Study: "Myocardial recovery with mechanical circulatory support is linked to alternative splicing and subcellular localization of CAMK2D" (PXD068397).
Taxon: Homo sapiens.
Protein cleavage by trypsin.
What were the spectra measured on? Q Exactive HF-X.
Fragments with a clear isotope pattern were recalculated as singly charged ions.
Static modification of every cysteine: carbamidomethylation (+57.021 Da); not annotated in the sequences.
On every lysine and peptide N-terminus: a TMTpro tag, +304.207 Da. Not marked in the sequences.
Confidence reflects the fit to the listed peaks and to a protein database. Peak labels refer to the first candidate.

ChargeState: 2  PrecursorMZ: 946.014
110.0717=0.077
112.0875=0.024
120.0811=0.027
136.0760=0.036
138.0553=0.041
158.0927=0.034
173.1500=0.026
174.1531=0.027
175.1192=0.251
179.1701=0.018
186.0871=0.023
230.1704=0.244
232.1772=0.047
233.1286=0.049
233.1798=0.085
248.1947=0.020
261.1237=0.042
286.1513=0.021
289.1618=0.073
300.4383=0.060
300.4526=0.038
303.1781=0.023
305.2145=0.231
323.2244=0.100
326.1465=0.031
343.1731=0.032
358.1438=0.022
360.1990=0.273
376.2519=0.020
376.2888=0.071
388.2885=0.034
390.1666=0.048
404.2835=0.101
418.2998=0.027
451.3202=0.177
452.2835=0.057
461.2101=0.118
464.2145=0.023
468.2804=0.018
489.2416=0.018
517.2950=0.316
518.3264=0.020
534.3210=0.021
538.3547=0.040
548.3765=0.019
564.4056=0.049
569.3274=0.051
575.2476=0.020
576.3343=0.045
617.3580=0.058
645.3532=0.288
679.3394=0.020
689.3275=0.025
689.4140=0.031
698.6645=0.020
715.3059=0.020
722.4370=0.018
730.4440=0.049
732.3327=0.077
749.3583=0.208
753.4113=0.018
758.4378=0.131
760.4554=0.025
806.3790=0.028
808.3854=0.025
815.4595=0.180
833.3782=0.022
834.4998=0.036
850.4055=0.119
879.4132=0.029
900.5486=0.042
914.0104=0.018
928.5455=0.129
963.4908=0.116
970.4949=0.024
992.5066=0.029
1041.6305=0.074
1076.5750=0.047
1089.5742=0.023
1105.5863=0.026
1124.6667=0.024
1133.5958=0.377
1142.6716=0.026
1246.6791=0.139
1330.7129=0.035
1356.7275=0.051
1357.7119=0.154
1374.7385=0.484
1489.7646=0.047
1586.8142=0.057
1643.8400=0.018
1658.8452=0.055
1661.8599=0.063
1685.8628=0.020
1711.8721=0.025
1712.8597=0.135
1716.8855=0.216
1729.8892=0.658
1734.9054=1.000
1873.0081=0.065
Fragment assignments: 1374.7385 -> y12, 1133.5958 -> y10, 517.2950 -> b2, 645.3532 -> b3, 360.1990 -> y3, 175.1192 -> y1, 305.2145 -> whole tag, 749.3583 -> y6, 815.4595 -> b5, 1357.7119 -> y12-NH3, 1246.6791 -> y11, 758.4378 -> b4, 928.5455 -> b6, 850.4055 -> y7, 963.4908 -> y8, 732.3327 -> y6-NH3, 1041.6305 -> b7, 617.3580 -> a3, 1356.7275 -> y12-H2O, 233.1286 -> int(PY-CO), 730.4440 -> a4, 390.1666 -> int(PYE), 1076.5750 -> y9, 1489.7646 -> y13, 900.5486 -> a6, 261.1237 -> int(PY), 136.0760 -> Y immonium, 158.0927 -> y1-NH3, 343.1731 -> y3-NH3, 1142.6716 -> b8, 112.0875 -> R-NH3 immonium, 1124.6667 -> b8-H2O, 186.0871 -> int(GQ), 303.1781 -> y2, 833.3782 -> y7-NH3, 286.1513 -> y2-NH3, 575.2476 -> int(PYEGQ), 489.2416 -> y4
Rank 1: PDQIGIITPYEGQR
Posterior probability: 0.99
Other contenders: none
Molecular formula: C78[13C]7H136N20[15N]2O26
Monoisotopic mass: 1890.0172 Da
Matched intensity: 48%
Cleavages seen: 12 of 13
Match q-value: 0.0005
Protein match: Regulator of nonsense transcripts 1 (UPF1, Q92900)
Residues: 798-811
Neutral mass: 1890.013 Da
Order not fixed by the main ion series: P9-Y10